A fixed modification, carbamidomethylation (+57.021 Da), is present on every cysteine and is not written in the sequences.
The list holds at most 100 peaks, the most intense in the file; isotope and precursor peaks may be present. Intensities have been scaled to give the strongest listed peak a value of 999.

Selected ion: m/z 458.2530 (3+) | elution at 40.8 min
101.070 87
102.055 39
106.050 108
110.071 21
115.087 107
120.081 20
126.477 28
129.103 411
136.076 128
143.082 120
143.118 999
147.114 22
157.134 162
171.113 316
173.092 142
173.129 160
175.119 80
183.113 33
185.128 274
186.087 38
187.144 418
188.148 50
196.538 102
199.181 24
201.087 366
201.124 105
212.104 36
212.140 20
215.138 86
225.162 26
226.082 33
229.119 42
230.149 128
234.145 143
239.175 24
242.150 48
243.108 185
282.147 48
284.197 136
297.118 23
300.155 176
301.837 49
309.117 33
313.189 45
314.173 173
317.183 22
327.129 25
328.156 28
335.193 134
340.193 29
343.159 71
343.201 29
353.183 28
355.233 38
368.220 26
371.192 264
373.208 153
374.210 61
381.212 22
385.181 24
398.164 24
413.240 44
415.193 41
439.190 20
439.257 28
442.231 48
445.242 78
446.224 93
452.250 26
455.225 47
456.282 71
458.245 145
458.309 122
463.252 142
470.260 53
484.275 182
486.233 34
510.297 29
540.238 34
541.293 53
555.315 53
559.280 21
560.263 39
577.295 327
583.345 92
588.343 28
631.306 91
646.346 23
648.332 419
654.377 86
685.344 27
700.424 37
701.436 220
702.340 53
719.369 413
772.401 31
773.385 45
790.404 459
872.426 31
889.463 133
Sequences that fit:
#1 GLIAEVAAANQTKS (99%)
Modified residues: none
Formula: C58H101N17O21
Calculated monoisotopic mass: 1371.7358 Da
Measured neutral mass: 1371.737 Da
Order not shown by the fragments: G1-L2
Fragment matches:
  101.07 imm(Q)
  102.06 imm(E)
  106.05 y1
  115.09 int(AA-CO)
  143.08 int(AA)
  143.12 a2
  157.13 int(IA-CO)
  171.11 b2
  173.09 int(AE-CO)
  185.13 int(IA)
  186.09 int(AN)
  201.09 int(AE)
  201.12 int(EV-CO)
  212.14 int(TK-H2O)
  229.12 int(EV)
  230.15 int(TK)
  234.15 y2
  242.15 int(VAA)
  243.11 int(NQ)
  282.15 int(AEV-H2O)
  284.20 b3
  300.16 int(AEV)
  313.19 int(VAAA)
  314.17 int(IAE)
  317.18 y3-H2O
  335.19 y3
  355.23 b4
  371.19 int(AEVA)
  385.18 int(AANQ)
  413.24 int(IAEV)
  415.19 int(ANQT)
  445.24 y9++
  446.22 y4-NH3
  452.25 precursor-H2O+++
  456.28 a5
  463.25 y4
  484.28 b5
  559.28 y5-H2O
  560.26 y5-NH3
  577.30 y5
  583.35 b6
  631.31 y6-NH3
  648.33 y6
  654.38 b7
  702.34 y7-NH3
  719.37 y7
  772.40 y8-H2O
  773.39 y8-NH3
  790.40 y8

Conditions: The sample originates from Sordaria macrospora. Recorded for this sample: strain: R19027 (wild type); genotype: wild type; genome: PRJNA391581; material: mycelium; time: 7 days; medium: BMM liquid medium; method: trypsin digestion, pH 8. Protease for the digest: trypsin.